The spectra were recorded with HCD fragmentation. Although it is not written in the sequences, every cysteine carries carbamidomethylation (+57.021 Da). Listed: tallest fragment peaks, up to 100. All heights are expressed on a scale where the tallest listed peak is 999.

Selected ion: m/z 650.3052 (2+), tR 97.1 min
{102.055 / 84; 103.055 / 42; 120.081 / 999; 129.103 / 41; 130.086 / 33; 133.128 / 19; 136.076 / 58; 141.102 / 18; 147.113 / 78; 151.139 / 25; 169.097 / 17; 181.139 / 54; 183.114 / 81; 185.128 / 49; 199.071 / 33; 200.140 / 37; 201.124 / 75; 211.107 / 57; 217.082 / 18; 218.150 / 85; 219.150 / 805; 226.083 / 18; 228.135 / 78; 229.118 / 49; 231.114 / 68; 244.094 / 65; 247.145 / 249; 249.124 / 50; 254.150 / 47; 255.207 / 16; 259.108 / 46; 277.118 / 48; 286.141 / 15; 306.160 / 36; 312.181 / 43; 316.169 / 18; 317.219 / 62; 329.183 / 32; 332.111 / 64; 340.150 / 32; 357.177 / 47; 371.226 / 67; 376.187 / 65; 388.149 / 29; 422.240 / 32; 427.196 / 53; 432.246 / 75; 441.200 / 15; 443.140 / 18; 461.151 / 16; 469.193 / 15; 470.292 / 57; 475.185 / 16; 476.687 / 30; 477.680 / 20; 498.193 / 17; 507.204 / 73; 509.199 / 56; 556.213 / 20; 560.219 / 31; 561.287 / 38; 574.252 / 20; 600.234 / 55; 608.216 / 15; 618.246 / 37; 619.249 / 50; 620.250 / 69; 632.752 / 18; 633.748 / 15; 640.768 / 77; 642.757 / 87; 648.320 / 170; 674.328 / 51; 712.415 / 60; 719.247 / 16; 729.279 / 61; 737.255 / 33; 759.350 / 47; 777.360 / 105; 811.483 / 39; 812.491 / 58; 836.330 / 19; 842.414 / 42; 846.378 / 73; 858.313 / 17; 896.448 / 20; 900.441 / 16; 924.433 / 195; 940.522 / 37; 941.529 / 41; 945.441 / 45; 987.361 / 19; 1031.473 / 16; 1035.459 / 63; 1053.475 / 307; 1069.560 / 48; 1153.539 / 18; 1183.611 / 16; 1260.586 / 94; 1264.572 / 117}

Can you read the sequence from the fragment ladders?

From precursor m/z 650.3052 and charge 2+, the neutral mass comes to 1298.596 Da.

Starting from water plus a proton (19.018), the y series reads from the C-terminus:
y1 147.113: +128.095 = K
y2 218.150: +71.037 = A
y3 317.219: +99.069 = V
y4 432.246: +115.027 = D
y5 561.287: +129.041 = E
y6 648.320: +87.033 = S
y7 777.360: +129.040 = E
y8 924.433: +147.073 = F
y9 1053.475: +129.042 = E
Between the last y ion and the whole peptide (MH+): 246.13 = tentatively F + V, order unknown

b ions in order from the N-terminus, measured from a proton (1.007):
b2 247.145: +246.138 = tentatively F + V, order unknown
b3 376.187: +129.042 = E

So far the sequence reads <246.138>EFESEDVAK, with masses in place of the unread parts.

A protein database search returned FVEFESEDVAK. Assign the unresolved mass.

246.138: FV, 246.137 by calculation
The whole peptide comes to 1298.603 Da, against 1298.596 measured.

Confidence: 0.90
Peak labels: 102.055 is immonium E | 120.081 is immonium F | 129.103 is y_1-H2O | 130.086 is y_1-NH3 | 147.113 is y_1 | 199.071 is internal ES-H2O | 200.140 is y_2-H2O | 201.124 is y_2-NH3 | 211.107 is internal VE-H2O | 217.082 is internal ES | 218.150 is y_2 | 219.150 is a_2 | 229.118 is internal VE | 247.145 is b_2 | 249.124 is internal EF-CO | 259.108 is internal EF-H2O | 277.118 is internal EF | 286.141 is internal DVA | 317.219 is y_3 | 332.111 is internal SED | 376.187 is b_3 | 432.246 is y_4 | 461.151 is internal ESED | 561.287 is y_5 | 648.320 is y_6 | 759.350 is y_7-H2O | 777.360 is y_7 | 924.433 is y_8 | 1035.459 is y_9-H2O | 1053.475 is y_9